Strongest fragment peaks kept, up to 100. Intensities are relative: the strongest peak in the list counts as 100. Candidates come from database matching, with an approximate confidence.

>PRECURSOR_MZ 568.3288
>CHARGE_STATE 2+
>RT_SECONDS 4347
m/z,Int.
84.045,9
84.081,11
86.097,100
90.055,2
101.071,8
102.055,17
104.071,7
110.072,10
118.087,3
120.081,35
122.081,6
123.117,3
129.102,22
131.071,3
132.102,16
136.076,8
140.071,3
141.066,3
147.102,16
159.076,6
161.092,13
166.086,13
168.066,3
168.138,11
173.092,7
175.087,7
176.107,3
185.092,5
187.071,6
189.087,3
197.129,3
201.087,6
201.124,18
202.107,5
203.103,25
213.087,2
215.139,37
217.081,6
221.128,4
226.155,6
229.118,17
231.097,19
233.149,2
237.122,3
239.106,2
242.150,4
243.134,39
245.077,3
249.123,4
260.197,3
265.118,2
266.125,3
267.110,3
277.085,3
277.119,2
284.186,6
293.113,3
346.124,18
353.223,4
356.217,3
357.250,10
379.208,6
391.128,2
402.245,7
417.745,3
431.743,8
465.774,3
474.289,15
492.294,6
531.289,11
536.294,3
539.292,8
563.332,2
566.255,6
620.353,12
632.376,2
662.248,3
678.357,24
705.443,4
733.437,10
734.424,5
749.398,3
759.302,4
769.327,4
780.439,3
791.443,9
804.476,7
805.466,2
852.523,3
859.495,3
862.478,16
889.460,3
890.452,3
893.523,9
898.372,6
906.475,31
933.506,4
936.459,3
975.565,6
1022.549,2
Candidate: LELQLHQIAA - 0.99
Mods: none | Chemical formula: C51H86N14O15 | Calculated monoisotopic mass: 1134.6397 Da | Error: +2.9 ppm | Matched intensity: 35% | Bonds covered: 8 of 9 | Species: Homo sapiens | Measured neutral mass: 1134.643 Da
Peak labels: Imm-E-H2O at 84.05; Imm-L/I at 86.10; y1 at 90.06; Imm-Q at 101.07; Imm-E at 102.06; Imm-H at 110.07; y2 at 161.09; a2 at 215.14; b2 at 243.13; b3 at 356.22; int(QLH) at 379.21; b7++ at 431.74; int(LQLH) at 492.29; y5 at 539.29; b6 at 734.42; y7 at 780.44; b7 at 862.48; y8 at 893.52; b8 at 975.57; y9 at 1022.55

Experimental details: Source species: Homo sapiens. Recorded for this sample: strain: HMy2.C1R transfected with HLA-B*40:02; material: B lymphoblastoid cells; extract: HLA class I-bound peptides (W6/32 immunoaffinity, acid elution). Which protease was used? None; the peptides were measured undigested. Instrument used: Q Exactive. Fragmentation used: HCD.